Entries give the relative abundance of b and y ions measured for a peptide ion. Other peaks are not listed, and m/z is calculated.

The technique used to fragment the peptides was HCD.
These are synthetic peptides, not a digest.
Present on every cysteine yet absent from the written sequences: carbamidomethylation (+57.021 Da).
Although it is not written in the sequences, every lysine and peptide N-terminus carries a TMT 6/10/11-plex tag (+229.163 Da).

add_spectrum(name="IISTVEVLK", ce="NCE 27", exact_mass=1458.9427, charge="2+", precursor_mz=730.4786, mzs=[343.254, 456.338, 376.276, 1117.703, 717.471, 1004.619, 489.360, 743.486, 588.428, 872.529, 644.418, 543.370, 816.539, 971.597, 1084.682, 917.587], intensities=[1000, 690, 630, 560, 450, 440, 410, 360, 300, 280, 230, 220, 210, 210, 170, 150], assignment=["b1", "b2", "y1", "y8", "y4", "y7", "y2", "b5", "y3", "b6", "b4", "b3", "y5", "b7", "b8", "y6"])

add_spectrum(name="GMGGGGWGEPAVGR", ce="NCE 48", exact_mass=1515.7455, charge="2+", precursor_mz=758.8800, mzs=[175.119, 499.299, 287.192, 646.318, 589.297, 418.232, 232.140, 532.275, 889.419, 475.254, 832.397, 331.209, 1018.461, 402.246, 685.363, 871.442], intensities=[1000, 990, 910, 860, 430, 350, 330, 300, 290, 270, 190, 180, 180, 80, 60, 30], assignment=["y1", "y5", "b1", "b6", "b5", "b2", "y2", "b4", "b8", "b3", "b7", "y3", "b9", "y4", "y7", "y8"])

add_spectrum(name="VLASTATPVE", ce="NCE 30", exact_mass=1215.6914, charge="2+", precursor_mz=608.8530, mzs=[344.182, 873.524, 772.477, 701.440, 247.129, 600.392, 513.360, 445.229, 148.060, 442.323, 329.239, 1069.646], intensities=[1000, 920, 430, 180, 150, 150, 110, 100, 70, 60, 50, 40], assignment=["y3", "b7", "b6", "b5", "y2", "b4", "b3", "y4", "y1", "b2", "b1", "b9"])

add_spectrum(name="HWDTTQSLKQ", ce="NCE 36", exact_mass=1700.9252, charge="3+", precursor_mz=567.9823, mzs=[504.334, 334.671, 704.450, 367.229, 668.335, 385.195, 617.418, 769.383, 147.076, 832.509, 870.431, 553.308, 435.719, 499.748, 277.158, 543.264, 778.435, 933.557, 998.489, 1085.521, 309.213, 1034.604], intensities=[1000, 920, 700, 610, 510, 380, 300, 200, 170, 170, 150, 140, 120, 100, 80, 60, 60, 30, 30, 20, 10, 10], assignment=["y2", "b3++", "y4", "b1", "b3", "b4++", "y3", "b4", "y1", "y5", "b5", "b2", "b5++", "b6++", "b2++", "b7++", "b9++", "y6", "b6", "b7", "y3++", "y7"])

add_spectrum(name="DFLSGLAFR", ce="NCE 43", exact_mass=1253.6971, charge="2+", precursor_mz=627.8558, mzs=[175.119, 345.197, 749.403, 492.266, 910.515, 862.487, 605.350, 692.382, 650.362, 933.524, 322.187, 563.330, 763.446, 393.224, 506.309], intensities=[1000, 800, 780, 460, 440, 290, 270, 190, 160, 150, 130, 100, 100, 90, 40], assignment=["y1", "b1", "b5", "b2", "y8", "b6", "b3", "b4", "y6", "b7", "y2", "y5", "y7", "y3", "y4"])

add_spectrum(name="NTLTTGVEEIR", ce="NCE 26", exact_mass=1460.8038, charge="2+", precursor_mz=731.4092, mzs=[288.203, 1174.615, 175.119, 904.473, 558.345, 1045.573, 417.246, 344.213, 445.261, 916.530, 659.393, 1118.605, 1287.699, 817.462, 1017.557, 803.426, 760.440, 702.378], intensities=[1000, 650, 320, 240, 230, 220, 210, 200, 190, 190, 170, 160, 160, 150, 130, 110, 100, 90], assignment=["y2", "b9", "y1", "y8", "b3", "b8", "y3", "b1", "b2", "b7", "b4", "y10", "b10", "b6", "y9", "y7", "b5", "y6"])

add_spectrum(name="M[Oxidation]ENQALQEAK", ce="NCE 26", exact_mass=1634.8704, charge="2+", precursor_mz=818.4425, mzs=[447.313, 376.276, 1189.572, 576.355, 704.414, 1130.637, 1260.609, 506.248, 888.535, 748.350, 1259.679, 377.206, 932.471, 1060.529, 1016.594, 620.291], intensities=[1000, 730, 690, 570, 550, 550, 500, 450, 420, 380, 380, 370, 370, 270, 240, 200], assignment=["y2", "y1", "b8", "y3", "y4", "y8", "b9", "b2", "y6", "b4", "y9", "b1", "b6", "b7", "y7", "b3"])